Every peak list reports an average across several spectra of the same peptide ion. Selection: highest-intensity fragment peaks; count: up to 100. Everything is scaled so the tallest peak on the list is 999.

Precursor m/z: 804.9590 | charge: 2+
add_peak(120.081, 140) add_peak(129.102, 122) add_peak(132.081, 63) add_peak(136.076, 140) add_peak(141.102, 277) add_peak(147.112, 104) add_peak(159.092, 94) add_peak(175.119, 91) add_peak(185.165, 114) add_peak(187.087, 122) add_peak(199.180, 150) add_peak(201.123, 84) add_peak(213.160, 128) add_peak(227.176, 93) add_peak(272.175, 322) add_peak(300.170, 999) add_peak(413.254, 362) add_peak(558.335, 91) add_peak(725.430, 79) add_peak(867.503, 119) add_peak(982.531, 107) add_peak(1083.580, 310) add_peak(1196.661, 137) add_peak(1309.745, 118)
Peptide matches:
1) LWLITDAATHVQLK: high, 99%
Mods: none; Chemical formula: C75H121N19O20; Bond coverage: 7 of 13; From protein: Protein YdhQ (ydhQ, P77552); Species: Escherichia coli; Order not shown by the fragments: L1-W2, T9-L13
Marked peaks: y1-H2O 129.102, y1 147.112, immonium W 159.092, internal LI-CO 199.180, internal LI 227.176, a2 272.175, b2 300.170, b3 413.254, y6 725.430, y8 867.503, y9 982.531, y10 1083.580, y11 1196.661, y12 1309.745

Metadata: In terms of species, the sample is from Escherichia coli. Fragmentation by HCD.